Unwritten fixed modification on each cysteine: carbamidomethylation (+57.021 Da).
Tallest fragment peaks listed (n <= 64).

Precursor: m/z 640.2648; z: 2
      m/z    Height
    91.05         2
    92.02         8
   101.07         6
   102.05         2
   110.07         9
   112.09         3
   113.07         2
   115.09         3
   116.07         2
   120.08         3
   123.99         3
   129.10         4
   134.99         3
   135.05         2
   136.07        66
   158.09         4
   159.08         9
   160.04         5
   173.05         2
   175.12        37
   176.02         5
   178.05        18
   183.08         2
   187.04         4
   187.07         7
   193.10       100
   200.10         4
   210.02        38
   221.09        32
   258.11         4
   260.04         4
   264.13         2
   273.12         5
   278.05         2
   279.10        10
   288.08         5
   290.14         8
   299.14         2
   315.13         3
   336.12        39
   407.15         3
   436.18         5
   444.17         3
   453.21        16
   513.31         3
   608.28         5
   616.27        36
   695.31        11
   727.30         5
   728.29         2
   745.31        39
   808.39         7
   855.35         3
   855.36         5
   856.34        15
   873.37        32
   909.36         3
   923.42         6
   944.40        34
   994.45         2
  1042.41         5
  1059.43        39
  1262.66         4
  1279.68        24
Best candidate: GYN(deam)AQEYYDR (0.99)
Formula: C56H74N14O21
Theoretical neutral mass: 1278.5153 Da
Precursor error: -0.2 ppm
Bonds covered: 8 of 9
Order not fixed by the main ion series: G1-Y2
Assignments:
* 193.10 = a2
* 136.07 = immonium Y
* 745.31 = y5
* 1059.43 = y8
* 336.12 = b3
* 175.12 = y1
* 616.27 = y4
* 944.40 = y7
* 873.37 = y6
* 221.09 = b2
* 453.21 = y3
* 856.34 = y6-NH3
* 279.10 = internal YN(deam)
* 159.08 = internal N(deam)A-CO
* 290.14 = y2
* 187.07 = internal N(deam)A
* 101.07 = immonium Q
* 436.18 = y3-NH3
* 273.12 = y2-NH3
* 1042.41 = y8-NH3
* 727.30 = y5-H2O
* 855.36 = y6-H2O
* 200.10 = internal AQ
* 258.11 = internal QE
* 158.09 = y1-NH3
* 315.13 = internal N(deam)AQ
* 407.15 = b4
* 112.09 = immonium R-NH3
* 444.17 = internal N(deam)AQE
* 102.05 = immonium E

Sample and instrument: Sampled organism(s): Homo sapiens. Enzyme used for proteolysis: trypsin. The data come from Q Exactive Plus. Multiply charged fragments may be listed at their singly charged m/z, since the data were charge-deconvoluted.